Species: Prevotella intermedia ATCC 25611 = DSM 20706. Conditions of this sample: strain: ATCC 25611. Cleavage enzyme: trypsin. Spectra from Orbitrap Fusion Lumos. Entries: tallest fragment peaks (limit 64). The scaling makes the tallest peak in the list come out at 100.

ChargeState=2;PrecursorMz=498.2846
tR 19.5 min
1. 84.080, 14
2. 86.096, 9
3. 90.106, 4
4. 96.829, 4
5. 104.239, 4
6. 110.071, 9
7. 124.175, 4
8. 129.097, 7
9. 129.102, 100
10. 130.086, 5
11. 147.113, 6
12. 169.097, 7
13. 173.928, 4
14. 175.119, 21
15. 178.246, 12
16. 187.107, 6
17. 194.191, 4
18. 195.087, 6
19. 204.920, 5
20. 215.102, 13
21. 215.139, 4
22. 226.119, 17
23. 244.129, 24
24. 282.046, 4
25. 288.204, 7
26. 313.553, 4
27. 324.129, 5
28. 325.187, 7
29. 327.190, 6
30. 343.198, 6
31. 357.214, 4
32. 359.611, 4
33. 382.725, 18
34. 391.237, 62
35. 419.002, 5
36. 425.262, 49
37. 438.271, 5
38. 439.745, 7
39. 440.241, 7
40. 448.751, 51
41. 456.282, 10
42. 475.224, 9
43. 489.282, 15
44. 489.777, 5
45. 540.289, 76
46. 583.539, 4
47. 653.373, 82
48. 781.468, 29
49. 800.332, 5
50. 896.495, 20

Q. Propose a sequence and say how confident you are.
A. VDKIDHLR
Match confidence: 99%

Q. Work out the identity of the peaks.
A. {"immonium K-NH3": 84.08, "immonium L/I": 86.10, "immonium H": 110.07, "y1": 175.12, "a2": 187.11, "b2": 215.10, "int. DK": 244.13, "y2": 288.20, "b3-H2O": 325.19, "y5 2+": 327.19, "b3": 343.20, "int. DKI": 357.21, "y6-NH3 2+": 382.73, "y6 2+": 391.24, "y3": 425.26, "b4-H2O": 438.27, "y7-H2O 2+": 439.75, "y7-NH3 2+": 440.24, "y7 2+": 448.75, "b4": 456.28, "p-H2O 2+": 489.28, "p-NH3 2+": 489.78, "y4": 540.29, "y5": 653.37, "y6": 781.47, "y7": 896.50}